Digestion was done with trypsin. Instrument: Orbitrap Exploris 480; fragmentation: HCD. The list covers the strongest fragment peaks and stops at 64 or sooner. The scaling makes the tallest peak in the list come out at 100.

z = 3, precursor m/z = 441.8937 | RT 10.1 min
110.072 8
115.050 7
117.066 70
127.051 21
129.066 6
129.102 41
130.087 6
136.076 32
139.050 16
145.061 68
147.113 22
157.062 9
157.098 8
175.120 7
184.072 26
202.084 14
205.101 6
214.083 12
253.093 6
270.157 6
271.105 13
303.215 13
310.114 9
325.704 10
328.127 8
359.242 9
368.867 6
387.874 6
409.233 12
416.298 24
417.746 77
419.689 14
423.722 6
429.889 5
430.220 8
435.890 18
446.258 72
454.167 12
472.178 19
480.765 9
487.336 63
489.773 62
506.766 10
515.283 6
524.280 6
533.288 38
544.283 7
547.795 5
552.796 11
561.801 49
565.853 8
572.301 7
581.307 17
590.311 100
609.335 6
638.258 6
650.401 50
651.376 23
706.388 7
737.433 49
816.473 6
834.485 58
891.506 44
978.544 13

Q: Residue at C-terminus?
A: K (lysine).

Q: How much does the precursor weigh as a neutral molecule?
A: 1322.659 Da, from (m/z − 1.00728) × 3.

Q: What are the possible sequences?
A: GSGGSSGPSYAIRK (99%)

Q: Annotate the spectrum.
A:
internal-GG 115.050
a2 117.066
b2-H2O 127.051
y1-H2O 129.102
y1-NH3 130.087
immonium Y 136.076
b2 145.061
y1 147.113
b3-H2O 184.072
b3 202.084
y2 303.215
y5^2+ 325.704
b5-H2O 328.127
y7-NH3^2+ 409.233
y3 416.298
y7^2+ 417.746
prec-H2O^3+ 435.890
y8^2+ 446.258
b7-H2O 472.178
y9-H2O^2+ 480.765
y4 487.336
y9^2+ 489.773
y10-H2O^2+ 524.280
y10^2+ 533.288
y11-H2O^2+ 552.796
y11^2+ 561.801
y12-H2O^2+ 581.307
y12^2+ 590.311
y5 650.401
y6 737.433
y7-H2O 816.473
y7 834.485
y8 891.506
y9 978.544

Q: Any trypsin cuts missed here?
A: Yes, 1; the enzyme did not cut after R13.

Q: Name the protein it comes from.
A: GTP1/OBG family:ATP/GTP-binding site motif A (P-loop):TGS domain:Small GTP-binding protein domain (MMP1443, Q6LXA9, Methanococcus maripaludis), residues 51 to 64.

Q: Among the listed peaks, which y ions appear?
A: y1, y2, y3, y4, y5, y6, y7, y8, y9, y10, y11 and y12.

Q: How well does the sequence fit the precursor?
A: Calculated m/z: 441.8932; error: +1.1 ppm.